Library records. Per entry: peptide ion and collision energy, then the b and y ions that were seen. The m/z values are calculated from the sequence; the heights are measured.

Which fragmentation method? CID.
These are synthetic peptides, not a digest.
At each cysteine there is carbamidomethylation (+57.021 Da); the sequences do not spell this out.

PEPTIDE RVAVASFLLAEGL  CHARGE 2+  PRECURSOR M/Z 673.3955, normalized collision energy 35
<pre>
  607.848=999 b12^2+
  579.338=519 b11^2+
  957.588=470 b9
  514.816=340 b10^2+
  1028.625=300 b10
  479.298=280 b9^2+
  844.504=260 b8
  389.203=140 y4
  615.371=140 y6
  502.287=120 y5
  731.420=110 b7
  584.352=90 b6
  1157.668=80 b11
  497.319=70 b5
  318.166=60 y3
  426.282=60 b4
  422.756=40 b8^2+
  849.472=40 y8
  920.509=40 y9
  1214.689=40 b12
  762.440=30 y7
  1019.577=30 y10
  327.214=20 b3
  366.214=10 b7^2+
  1090.614=10 y11
</pre>

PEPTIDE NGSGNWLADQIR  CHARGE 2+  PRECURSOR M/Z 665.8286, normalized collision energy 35
<pre>
  602.326=999 y5
  715.410=849 y6
  531.289=509 y4
  901.489=350 y7
  1072.553=260 y9
  416.262=200 y3
  608.807=170 y11^2+
  616.247=120 b6
  580.296=110 y10^2+
  729.331=110 b7
  915.396=100 b9
  288.203=90 y2
  1015.532=90 y8
  1156.538=90 b11
  430.168=50 b5
  800.369=50 b8
  1159.585=40 y10
  259.104=30 b3
  1043.454=30 b10
  451.248=20 y7^2+
  536.780=20 y9^2+
  316.125=10 b4
  508.270=10 y8^2+
</pre>

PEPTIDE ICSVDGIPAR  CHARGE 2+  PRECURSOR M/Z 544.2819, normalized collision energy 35
<pre>
  814.442=999 y8
  343.209=829 y3
  628.341=370 y6
  274.122=290 b2
  727.410=290 y7
  513.314=280 y5
  745.355=270 b7
  487.740=190 y9^2+
  460.222=160 b4
  575.249=130 b5
  257.161=110 y5^2+
  361.154=70 b3
  456.293=60 y4
  246.156=50 y2
  974.472=50 y9
  175.119=30 y1
  632.271=30 b6
  842.408=30 b8
  913.445=20 b9
</pre>

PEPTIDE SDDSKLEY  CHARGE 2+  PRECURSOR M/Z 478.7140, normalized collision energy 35
<pre>
  775.347=999 b7
  754.362=809 y6
  182.081=529 y1
  203.066=320 b2
  639.335=200 y5
  388.177=160 b7^2+
  318.093=140 b3
  646.304=100 b6
  552.303=80 y4
  405.125=60 b4
  533.220=60 b5
  424.208=50 y3
  311.124=40 y2
  435.198=30 y7^2+
  377.685=20 y6^2+
  869.389=20 y7
</pre>